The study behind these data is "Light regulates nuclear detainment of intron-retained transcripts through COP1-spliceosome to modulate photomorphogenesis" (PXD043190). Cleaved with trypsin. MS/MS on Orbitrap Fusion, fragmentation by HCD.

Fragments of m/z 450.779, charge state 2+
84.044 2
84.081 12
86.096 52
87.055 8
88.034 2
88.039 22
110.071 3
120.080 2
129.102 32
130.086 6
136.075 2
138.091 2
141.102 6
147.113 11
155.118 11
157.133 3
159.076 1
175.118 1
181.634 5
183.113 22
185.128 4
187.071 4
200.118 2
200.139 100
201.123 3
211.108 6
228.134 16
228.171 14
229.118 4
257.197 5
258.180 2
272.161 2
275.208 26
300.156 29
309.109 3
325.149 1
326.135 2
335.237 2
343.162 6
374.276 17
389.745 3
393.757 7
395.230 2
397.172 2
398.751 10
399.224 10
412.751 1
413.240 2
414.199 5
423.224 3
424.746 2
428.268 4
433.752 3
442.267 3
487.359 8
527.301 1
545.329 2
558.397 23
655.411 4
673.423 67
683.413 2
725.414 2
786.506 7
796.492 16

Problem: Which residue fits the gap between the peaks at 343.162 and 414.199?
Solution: The residue mass of alanine (A) is 71.037, which matches the gap of 71.037.

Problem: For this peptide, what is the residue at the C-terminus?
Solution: Lysine (K).

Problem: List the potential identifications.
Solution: NLDAIVKK - confident

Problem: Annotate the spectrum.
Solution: 147.113 y1 +K | 275.208 y2 +K | 374.276 y3 +V | 487.359 y4 +I | 558.397 y5 +A | 673.423 y6 +D | 786.506 y7 +L | 393.757 y7^2 | 228.134 b2 +NL | 343.162 b3 +D | 414.199 b4 +A | 129.102 y1-18 | 130.086 y1-17 | 257.197 y2-18 | 258.180 y2-17 | 655.411 y6-18 | 211.108 b2-17 | 325.149 b3-18 | 326.135 b3-17 | 397.172 b4-17 | 87.055 a1 | 200.139 a2 | 442.267 p-17^2 | 157.133 internal AI-28 | 159.076 internal DA-28 | 185.128 internal AI | 187.071 internal DA | 201.123 internal LD-28 | 228.171 internal VK | 229.118 internal LD | 300.156 internal LDA | 399.224 internal DAIV | 413.240 internal LDAI | 84.081 imm(K-17) | 86.096 imm(L/I) | 88.039 imm(D)

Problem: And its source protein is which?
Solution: ATP synthase subunit O, mitochondrial (At5g13450, Q96251), residues 140 to 147; the same sequence is also encoded elsewhere (other genes: 2).